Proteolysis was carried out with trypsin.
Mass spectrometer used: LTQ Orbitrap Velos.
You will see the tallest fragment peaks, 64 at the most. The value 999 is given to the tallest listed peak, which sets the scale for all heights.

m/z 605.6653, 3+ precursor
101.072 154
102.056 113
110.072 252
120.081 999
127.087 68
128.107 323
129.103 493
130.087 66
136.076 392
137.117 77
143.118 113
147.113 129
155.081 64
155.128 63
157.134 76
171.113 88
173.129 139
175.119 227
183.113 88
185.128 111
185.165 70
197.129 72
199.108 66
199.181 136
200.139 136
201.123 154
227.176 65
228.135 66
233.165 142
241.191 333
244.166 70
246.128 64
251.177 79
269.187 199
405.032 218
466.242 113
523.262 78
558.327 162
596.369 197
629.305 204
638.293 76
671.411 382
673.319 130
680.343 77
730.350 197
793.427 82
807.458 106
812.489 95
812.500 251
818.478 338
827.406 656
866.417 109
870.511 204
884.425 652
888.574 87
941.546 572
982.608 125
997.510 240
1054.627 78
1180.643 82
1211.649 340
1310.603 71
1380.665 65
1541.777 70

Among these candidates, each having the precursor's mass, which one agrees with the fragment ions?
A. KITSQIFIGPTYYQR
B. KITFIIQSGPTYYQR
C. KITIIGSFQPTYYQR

A, i.e. KITSQIFIGPTYYQR. The b and y ion matches total 10 for A, 6 for B and 6 for C.

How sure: very strong, 99%
Peak labels: {"175.119": "y1 +R", "466.242": "y3 +YQ", "629.305": "y4 +Y", "730.350": "y5 +T", "827.406": "y6 +P", "884.425": "y7 +G", "997.510": "y8 +I", "558.327": "b5", "671.411": "b6 +I", "818.478": "b7 +F", "866.417": "y7-H2O", "101.072": "Imm-Q", "120.081": "Imm-F", "136.076": "Imm-Y"}